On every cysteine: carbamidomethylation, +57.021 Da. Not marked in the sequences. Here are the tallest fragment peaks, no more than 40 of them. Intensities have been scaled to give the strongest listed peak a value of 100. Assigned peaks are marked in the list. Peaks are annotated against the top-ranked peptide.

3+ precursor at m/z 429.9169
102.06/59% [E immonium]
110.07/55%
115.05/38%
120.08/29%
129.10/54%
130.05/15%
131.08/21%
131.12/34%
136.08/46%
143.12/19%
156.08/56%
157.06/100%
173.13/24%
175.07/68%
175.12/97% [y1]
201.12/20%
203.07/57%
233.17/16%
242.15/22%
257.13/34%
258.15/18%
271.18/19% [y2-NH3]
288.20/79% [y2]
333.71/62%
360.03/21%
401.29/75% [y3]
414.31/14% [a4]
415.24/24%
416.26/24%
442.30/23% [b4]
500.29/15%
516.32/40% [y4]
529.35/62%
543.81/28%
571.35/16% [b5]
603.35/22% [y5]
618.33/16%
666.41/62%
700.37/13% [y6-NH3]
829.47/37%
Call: KLSIENSDLLR, 99%
Molecular formula: C55H98N16O19 | Theoretical neutral mass: 1286.7194 Da | Share of listed intensity explained: 30% | Backbone bonds with an ion: 7 of 10

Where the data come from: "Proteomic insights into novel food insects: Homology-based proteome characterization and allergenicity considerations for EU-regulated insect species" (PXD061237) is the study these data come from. Six edible insect species were profiled by nanoflow LC-MS/MS to build homology-based protein databases and detect allergens. The design compares species rather than treatments. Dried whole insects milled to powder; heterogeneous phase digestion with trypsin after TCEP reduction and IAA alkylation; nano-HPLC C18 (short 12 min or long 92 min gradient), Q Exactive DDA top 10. Sample details: material: dried whole insect powder. Protein digestion was performed with trypsin. The mass spectrometer used for acquisition was Q Exactive HF.